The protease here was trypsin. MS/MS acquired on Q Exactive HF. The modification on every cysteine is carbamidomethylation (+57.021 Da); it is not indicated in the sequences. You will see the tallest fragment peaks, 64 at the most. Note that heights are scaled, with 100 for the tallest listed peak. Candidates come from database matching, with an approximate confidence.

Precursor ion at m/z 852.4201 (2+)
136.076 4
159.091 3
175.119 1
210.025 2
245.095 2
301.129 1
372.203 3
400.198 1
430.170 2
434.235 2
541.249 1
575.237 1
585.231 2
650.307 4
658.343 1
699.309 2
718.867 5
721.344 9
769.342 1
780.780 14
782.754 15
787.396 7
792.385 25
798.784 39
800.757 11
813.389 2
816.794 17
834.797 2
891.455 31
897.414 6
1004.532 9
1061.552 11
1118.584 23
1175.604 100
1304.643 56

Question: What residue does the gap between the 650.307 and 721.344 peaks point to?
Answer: The observed gap, 71.037, agrees with the residue mass of alanine (A), 71.037.

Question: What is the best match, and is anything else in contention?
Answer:
  VGGWEGGGIVAASEATSR [99%]

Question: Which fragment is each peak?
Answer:
immonium W 159.091
y1+ 175.119
GGW internal 301.129
a4+ 372.203
b4+ 400.198
GGWE internal 430.170
y4+ 434.235
y6+ 650.307
y7+ 721.344
y8+ 792.385
b9+ 813.389
y9+ 891.455
y10+ 1004.532
y11+ 1061.552
y12+ 1118.584
y13+ 1175.604
y14+ 1304.643

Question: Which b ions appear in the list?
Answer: b4 and b9.